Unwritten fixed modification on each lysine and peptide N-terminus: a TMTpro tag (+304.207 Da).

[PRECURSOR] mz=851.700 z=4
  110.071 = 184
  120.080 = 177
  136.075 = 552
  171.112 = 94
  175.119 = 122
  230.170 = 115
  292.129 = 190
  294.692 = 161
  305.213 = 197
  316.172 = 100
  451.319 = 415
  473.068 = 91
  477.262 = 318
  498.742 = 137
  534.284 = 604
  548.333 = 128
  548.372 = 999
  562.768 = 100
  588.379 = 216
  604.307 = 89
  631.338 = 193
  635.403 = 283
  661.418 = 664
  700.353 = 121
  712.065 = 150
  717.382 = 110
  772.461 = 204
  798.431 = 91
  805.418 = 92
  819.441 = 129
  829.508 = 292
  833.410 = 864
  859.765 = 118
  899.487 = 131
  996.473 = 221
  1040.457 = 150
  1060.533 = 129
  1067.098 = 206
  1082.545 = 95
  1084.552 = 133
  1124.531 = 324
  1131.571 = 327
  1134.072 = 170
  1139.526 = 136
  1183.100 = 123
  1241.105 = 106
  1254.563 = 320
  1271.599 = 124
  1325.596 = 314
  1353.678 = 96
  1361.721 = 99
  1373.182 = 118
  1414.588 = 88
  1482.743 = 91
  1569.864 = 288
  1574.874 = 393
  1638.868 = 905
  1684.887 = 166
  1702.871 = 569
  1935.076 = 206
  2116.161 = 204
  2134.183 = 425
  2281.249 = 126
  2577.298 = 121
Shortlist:
1. GDGPW[Oxidation]YQFPTPEKEFIDHSPK 90%
Share of listed intensity explained: 45%
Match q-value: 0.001
From protein: NADH dehydrogenase [ubiquinone] 1 beta subcomplex subunit 5, mitochondrial (Ndufb5, Q9CQH3)
Species: Mus musculus
Order not shown by the fragments: G1-D2, P9-T10, P11-D17
Matched peaks:
H immonium: 110.071
F immonium: 120.080
Y immonium: 136.075
internal YQ: 292.129
intact tag: 305.213
y1: 451.319
b2: 477.262
b3: 534.284
y2: 548.372
b4: 631.338
y3: 635.403
y4: 772.461
a5: 805.418
b5: 833.410
b6: 996.473
y13 2+: 1067.098
b7: 1124.531
b8-NH3: 1254.563
b8: 1271.599
y11: 1935.076
y13-NH3: 2116.161

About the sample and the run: This sample is of Mus musculus origin. Conditions of this sample: strain: C57BL/6J; genotype: wild type; mixed in run: ages 6, 15, 24 and 30 months. The digesting enzyme was trypsin. Instrument of acquisition: Orbitrap Fusion Lumos.